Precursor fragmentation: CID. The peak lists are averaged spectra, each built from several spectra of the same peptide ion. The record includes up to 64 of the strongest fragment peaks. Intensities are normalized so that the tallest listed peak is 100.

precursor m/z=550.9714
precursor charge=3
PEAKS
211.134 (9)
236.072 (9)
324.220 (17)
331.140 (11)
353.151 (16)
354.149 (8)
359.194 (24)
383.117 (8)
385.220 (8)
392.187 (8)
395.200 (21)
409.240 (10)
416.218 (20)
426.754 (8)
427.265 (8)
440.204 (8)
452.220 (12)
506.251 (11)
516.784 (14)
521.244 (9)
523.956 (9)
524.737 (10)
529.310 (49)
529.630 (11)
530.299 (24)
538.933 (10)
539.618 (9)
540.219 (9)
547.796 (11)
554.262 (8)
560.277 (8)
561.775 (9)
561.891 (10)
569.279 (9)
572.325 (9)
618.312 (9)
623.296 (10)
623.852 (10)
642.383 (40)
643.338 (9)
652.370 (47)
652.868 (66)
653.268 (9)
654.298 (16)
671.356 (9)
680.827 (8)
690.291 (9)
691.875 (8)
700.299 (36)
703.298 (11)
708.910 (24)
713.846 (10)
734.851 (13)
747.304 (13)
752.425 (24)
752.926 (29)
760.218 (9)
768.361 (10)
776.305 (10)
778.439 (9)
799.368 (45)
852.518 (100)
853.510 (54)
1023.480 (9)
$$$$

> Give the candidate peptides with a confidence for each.
M(+15.99)SIGASHVPILLGPSR
Estimated probability: 99%

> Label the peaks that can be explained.
359.194 y3 | 416.218 y4 | 529.310 y5 | 642.383 y6 | 852.518 y8 | 623.852 y12++ | 652.370 y13++ | 708.910 y14++ | 752.425 y15++ | 700.299 b7 | 799.368 b8 | 529.630 precursor-CH4SO+++ | 324.220 internal PIL | 353.151 internal GASH | 395.200 internal ASHV | 354.149 internal GASH M+1 | 652.868 y13++ M+1 | 752.926 y15++ M+1 | 853.510 y8 M+1

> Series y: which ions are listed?
y3, y4, y5, y6, y8, y12, y13, y14 and y15.